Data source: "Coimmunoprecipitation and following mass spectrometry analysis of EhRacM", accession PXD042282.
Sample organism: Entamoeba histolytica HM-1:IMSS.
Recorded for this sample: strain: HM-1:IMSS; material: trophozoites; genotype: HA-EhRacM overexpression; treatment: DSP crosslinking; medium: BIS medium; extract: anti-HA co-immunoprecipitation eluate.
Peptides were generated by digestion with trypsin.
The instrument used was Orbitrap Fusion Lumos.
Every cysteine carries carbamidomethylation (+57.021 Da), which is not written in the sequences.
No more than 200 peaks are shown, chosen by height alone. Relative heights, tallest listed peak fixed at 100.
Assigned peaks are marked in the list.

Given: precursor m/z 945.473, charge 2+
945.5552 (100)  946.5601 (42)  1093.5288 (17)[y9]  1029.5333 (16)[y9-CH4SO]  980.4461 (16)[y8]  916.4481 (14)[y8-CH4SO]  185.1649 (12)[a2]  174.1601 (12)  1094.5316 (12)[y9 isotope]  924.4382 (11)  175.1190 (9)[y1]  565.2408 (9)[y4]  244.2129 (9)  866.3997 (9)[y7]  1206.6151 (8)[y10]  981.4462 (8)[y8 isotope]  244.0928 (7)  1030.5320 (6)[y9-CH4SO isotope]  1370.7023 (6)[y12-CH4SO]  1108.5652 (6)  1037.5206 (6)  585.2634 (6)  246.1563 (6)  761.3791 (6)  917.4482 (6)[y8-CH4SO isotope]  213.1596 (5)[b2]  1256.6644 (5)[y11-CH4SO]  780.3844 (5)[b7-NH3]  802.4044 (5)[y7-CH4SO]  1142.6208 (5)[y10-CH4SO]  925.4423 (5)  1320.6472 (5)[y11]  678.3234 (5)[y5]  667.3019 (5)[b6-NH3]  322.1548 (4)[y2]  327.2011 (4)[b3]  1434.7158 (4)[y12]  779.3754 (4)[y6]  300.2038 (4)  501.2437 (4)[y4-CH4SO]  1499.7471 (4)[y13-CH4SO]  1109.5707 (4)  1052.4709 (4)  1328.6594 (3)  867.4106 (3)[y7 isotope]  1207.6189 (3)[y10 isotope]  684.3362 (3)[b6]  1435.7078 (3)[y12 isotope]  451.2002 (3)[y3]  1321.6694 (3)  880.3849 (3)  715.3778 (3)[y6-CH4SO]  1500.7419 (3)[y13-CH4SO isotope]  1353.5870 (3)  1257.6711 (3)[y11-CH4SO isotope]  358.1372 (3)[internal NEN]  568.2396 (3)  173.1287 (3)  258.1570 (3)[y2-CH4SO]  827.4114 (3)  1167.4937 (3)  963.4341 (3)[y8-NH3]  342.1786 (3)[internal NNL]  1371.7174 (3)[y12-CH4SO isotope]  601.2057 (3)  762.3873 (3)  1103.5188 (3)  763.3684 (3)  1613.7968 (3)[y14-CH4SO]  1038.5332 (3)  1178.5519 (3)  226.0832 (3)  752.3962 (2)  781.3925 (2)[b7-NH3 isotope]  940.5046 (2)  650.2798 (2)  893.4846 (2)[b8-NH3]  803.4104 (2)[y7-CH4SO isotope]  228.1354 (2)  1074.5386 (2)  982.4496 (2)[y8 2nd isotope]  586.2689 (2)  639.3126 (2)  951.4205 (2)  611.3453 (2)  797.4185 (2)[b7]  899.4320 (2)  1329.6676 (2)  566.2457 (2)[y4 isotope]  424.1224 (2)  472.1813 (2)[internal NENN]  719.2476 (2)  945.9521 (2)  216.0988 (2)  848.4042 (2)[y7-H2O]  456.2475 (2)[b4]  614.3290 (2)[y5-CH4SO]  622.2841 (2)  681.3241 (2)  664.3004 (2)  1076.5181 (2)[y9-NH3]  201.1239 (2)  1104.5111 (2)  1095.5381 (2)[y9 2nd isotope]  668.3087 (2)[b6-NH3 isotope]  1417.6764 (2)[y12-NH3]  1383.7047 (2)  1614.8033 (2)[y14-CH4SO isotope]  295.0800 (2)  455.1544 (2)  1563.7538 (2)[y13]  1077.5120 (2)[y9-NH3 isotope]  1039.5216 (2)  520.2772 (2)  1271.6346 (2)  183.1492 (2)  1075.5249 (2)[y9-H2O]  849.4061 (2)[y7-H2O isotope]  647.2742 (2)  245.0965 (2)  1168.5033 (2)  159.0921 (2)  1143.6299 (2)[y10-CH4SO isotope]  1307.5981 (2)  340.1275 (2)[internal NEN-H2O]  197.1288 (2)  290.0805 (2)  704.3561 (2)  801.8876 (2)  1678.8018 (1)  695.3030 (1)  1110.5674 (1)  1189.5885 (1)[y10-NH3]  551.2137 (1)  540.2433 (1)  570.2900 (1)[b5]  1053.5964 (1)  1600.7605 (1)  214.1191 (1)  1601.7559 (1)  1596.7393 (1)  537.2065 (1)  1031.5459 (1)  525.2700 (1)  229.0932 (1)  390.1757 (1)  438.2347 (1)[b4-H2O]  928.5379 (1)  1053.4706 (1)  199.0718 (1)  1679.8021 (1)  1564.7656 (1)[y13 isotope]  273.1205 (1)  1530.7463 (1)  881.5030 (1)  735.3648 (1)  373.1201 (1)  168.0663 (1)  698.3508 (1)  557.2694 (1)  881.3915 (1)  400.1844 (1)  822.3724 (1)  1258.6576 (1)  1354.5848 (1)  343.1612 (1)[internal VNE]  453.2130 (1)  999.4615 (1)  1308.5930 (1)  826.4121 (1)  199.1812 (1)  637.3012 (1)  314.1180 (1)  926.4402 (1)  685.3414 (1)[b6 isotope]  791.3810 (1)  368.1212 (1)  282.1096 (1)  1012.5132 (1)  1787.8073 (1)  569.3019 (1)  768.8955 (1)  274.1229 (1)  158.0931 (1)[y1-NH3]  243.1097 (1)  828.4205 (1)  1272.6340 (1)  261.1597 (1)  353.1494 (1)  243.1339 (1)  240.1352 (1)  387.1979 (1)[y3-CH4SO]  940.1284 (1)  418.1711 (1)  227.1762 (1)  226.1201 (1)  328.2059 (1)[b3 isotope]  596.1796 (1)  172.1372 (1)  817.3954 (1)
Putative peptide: LVNENNLLNSTINEM[+15.9949]R
Certainty: very strong
Competing matches: none found
Modified residues: oxidation on M15 | Molecular formula: C77H132N24O29S | Bond coverage: 14 of 15 | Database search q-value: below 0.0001 | Taxon: Entamoeba histolytica